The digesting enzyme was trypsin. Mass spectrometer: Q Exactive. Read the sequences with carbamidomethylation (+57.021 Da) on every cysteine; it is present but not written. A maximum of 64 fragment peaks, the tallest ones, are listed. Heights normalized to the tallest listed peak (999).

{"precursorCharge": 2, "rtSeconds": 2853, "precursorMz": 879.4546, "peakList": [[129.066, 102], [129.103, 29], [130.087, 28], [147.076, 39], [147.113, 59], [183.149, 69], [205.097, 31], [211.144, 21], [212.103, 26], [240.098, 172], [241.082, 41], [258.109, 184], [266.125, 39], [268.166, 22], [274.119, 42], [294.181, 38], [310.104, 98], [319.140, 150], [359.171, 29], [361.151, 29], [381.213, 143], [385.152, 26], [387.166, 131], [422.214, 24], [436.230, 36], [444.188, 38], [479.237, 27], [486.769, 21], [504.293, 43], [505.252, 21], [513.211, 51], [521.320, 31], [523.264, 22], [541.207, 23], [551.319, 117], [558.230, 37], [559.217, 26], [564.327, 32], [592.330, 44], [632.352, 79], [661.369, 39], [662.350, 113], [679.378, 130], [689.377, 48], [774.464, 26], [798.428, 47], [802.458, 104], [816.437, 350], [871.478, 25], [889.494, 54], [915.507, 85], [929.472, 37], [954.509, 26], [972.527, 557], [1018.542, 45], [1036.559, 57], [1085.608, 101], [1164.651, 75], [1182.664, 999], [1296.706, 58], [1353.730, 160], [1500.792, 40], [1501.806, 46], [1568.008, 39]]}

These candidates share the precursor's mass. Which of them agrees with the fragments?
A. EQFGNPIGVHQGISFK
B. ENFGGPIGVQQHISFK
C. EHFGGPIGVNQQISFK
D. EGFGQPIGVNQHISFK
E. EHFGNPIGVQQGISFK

Answer: A
Ion matches (b and y): 15 for A, 3 for B, 3 for C, 5 for D and 5 for E.

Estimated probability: 99%
Annotation:
129.103,y1-18
130.087,y1-17
147.113,y1
183.149,int(PI-28)
205.097,int(FG)
211.144,int(PI)
212.103,int(NP)
240.098,b2-18
241.082,b2-17
258.109,b2
266.125,int(HQ)
268.166,int(PIG)
294.181,y2
319.140,int(FGN)
381.213,y3
387.166,b3-18
422.214,int(GVHQ)
436.230,int(HQGI)
444.188,b4-18
486.769,y9^2+
504.293,int(PIGVH)
551.319,y5
558.230,b5-18
559.217,b5-17
632.352,int(PIGVHQ)
661.369,y6-18
662.350,y6-17
679.378,y6
798.428,y7-18
816.437,y7
915.507,y8
954.509,y9-18
972.527,y9
1085.608,y10
1164.651,y11-18
1182.664,y11
1296.706,y12
1353.730,y13
1500.792,y14
1501.806,y14 isotope